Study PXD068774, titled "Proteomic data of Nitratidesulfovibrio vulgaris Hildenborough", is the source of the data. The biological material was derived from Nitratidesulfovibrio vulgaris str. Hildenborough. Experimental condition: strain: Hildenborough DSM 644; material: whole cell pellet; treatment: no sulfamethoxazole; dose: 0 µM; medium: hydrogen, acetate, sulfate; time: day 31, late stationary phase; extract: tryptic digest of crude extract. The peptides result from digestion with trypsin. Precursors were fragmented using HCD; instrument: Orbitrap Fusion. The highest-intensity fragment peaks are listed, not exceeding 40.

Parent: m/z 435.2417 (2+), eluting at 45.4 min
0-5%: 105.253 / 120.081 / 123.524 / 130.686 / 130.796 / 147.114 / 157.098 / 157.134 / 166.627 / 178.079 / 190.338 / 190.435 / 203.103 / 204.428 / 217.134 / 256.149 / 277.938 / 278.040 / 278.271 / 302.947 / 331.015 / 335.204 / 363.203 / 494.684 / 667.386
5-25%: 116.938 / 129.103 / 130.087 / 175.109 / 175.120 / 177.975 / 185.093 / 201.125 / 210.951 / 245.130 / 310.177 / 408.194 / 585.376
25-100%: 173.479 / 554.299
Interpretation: TTIPFYK (98%)
Elemental formula: C43H64N8O11; Calculated monoisotopic mass: 868.4695 Da; Intensity explained: 33%; Bond coverage: 4 of 6; From protein: Pyruvate carboxylase (DVU_1834, Q72B06); Protein's organism: Nitratidesulfovibrio vulgaris
Explained peaks:
m/z 120.081: imm F
m/z 129.103: y1-18
m/z 130.087: y1-17
m/z 147.114: y1
m/z 175.109: a2
m/z 185.093: b2-18
m/z 203.103: b2
m/z 310.177: y2
m/z 408.194: internal-PFY
m/z 554.299: y4
m/z 667.386: y5